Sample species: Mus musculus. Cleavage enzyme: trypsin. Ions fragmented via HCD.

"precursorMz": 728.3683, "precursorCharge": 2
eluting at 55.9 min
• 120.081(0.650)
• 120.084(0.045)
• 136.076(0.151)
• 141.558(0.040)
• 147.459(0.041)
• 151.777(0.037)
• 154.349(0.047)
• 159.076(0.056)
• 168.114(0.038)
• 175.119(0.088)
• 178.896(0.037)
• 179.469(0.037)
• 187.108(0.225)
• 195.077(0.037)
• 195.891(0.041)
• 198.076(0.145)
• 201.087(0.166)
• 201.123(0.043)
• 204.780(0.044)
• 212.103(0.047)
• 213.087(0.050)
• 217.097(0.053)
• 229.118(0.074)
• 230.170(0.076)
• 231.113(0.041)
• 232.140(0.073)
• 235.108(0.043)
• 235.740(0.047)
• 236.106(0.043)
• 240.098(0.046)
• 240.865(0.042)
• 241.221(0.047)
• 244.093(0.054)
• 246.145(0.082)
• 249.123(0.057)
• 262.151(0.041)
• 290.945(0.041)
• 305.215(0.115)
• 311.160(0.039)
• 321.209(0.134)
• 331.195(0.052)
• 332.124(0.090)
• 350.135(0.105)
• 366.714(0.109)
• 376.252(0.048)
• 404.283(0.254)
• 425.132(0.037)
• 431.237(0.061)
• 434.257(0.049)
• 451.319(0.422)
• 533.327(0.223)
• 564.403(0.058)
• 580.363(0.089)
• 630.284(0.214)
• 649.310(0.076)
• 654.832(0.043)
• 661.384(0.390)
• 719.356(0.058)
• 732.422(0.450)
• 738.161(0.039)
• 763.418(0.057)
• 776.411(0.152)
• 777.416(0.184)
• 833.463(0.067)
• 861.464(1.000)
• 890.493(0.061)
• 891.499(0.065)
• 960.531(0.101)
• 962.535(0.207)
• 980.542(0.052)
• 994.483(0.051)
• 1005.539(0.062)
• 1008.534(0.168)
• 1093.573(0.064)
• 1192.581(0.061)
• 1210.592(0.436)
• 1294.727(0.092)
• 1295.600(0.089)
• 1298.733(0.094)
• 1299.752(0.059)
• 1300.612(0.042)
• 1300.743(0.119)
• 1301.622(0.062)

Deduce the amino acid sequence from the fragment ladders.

Taking the precursor at m/z 728.3683 with its charge of 2+, we get a neutral mass of 1454.722 Da.

Stepping through the b ions from the N-terminus, beginning from a proton (1.007):
b1 404.283: +403.276 = V with the terminal +304.21
b2 533.327: +129.044 = E
b3 661.384: +128.057 = Q
b4 732.422: +71.038 = A
b5 861.464: +129.042 = E
b6 1008.534: +147.070 = F
b8 1210.592: +202.058 = a gap (could be A + M, or D + S, in either order)
From the end of the b ladder to the whole peptide (MH+, less water): 227.13 = a gap (could be A + R, or L/I + N, or Q + V, in either order)

Reading, N- to C-terminus: [TMTpro]-VEQAEF[202.058 Da][227.13 Da] (unresolved stretches are given as masses).

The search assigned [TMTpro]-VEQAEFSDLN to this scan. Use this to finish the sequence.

The gap of 202.058 is SD, calculated 202.059.
The gap of 227.13 is LN, calculated 227.127.
The peptide's calculated mass is 1454.721 Da.

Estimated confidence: firm, 99%
Fragment ions: 120.08 immonium F, 201.09 AE internal, 217.10 FS-H2O internal, 229.12 y2-NH3, 235.11 FS internal, 246.15 y2, 305.22 intact tag, 332.12 FSD-H2O internal, 350.14 FSD internal, 404.28 b1, 533.33 b2, 661.38 b3, 719.36 prec-H2O++, 732.42 b4, 861.46 b5, 980.54 a6, 1008.53 b6, 1192.58 b8-H2O, 1210.59 b8